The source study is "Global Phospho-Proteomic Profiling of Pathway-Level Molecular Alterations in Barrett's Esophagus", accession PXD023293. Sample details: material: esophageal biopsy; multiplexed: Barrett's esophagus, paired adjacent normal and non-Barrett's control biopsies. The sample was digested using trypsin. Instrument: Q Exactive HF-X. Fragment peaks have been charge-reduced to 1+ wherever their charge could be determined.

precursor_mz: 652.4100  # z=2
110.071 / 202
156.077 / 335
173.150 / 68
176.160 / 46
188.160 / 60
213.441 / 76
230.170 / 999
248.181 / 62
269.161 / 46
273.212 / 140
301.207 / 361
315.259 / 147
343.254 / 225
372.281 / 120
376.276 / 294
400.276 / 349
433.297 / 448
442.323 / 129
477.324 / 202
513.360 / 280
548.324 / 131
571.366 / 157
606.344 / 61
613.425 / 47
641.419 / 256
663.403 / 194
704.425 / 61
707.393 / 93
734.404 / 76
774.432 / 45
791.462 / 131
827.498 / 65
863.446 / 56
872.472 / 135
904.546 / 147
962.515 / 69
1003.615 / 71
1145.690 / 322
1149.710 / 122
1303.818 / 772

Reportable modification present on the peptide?
The answer is yes: a TMT 6/10/11-plex tag on the N-terminus and a TMT 6/10/11-plex tag on K7.

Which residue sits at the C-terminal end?
Lysine, K.

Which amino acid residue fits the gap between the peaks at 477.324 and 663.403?
Subtraction gives 186.079, which matches the residue mass of tryptophan (W) (186.079).

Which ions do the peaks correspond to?
376.276 y1+ +K[TMT6plex], 477.324 y2+ +T, 663.403 y3+ +W, 791.462 y4+ +Q, 904.546 y5+ +L, 1003.615 y6+ +V, 301.207 b1+ +[TMT6plex]-A, 400.276 b2+ +V, 513.360 b3+ +L, 641.419 b4+ +Q, 827.498 b5+ +W, 774.432 y4-NH3+, 273.212 a1+, 372.281 a2+, 613.425 a4+, 1303.818 parent+, 230.170 whole tag

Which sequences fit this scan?
[TMT6plex]-AVLQWTK[TMT6plex] (confident, 99%)

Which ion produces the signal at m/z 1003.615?
What appears at m/z 1003.615 is y6+, namely the last 6 residues (VLQWTK), charge 1+.